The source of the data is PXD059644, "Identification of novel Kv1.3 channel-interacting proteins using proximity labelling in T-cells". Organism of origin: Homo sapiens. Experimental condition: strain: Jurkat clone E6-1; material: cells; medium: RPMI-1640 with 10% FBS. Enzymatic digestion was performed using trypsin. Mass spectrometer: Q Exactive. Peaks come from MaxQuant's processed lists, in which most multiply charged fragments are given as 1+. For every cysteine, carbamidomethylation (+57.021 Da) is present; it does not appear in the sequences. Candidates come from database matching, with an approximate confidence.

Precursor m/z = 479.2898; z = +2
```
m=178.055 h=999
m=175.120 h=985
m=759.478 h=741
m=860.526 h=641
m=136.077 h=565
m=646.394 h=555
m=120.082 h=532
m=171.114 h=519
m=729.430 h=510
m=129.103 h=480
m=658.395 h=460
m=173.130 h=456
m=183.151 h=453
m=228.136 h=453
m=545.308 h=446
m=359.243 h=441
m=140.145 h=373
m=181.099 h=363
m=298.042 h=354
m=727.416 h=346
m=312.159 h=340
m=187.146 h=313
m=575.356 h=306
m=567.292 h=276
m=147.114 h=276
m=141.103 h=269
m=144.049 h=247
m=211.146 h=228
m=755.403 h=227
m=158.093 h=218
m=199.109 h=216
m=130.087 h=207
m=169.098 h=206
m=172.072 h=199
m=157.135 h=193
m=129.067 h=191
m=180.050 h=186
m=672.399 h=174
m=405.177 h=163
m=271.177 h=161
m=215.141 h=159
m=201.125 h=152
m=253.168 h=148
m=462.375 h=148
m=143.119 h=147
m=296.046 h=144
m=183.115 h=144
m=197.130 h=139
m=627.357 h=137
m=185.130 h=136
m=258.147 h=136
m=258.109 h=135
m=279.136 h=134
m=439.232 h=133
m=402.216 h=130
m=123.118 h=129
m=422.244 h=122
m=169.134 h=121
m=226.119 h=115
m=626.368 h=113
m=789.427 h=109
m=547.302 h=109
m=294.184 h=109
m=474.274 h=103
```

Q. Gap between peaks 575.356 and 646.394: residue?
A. The gap equals 71.038 and corresponds to alanine (A), which has a residue mass of 71.037.

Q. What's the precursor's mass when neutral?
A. 956.565 Da, which is the difference m/z − 1.00728 multiplied by 2.

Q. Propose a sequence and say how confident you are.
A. PTLATLSVR (almost certain)

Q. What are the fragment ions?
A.
175.120 y1
759.478 y7
860.526 y8
646.394 y6
171.114 a2
181.099 b2-H2O
575.356 y5
158.093 y1-NH3
199.109 b2
294.184 b3-H2O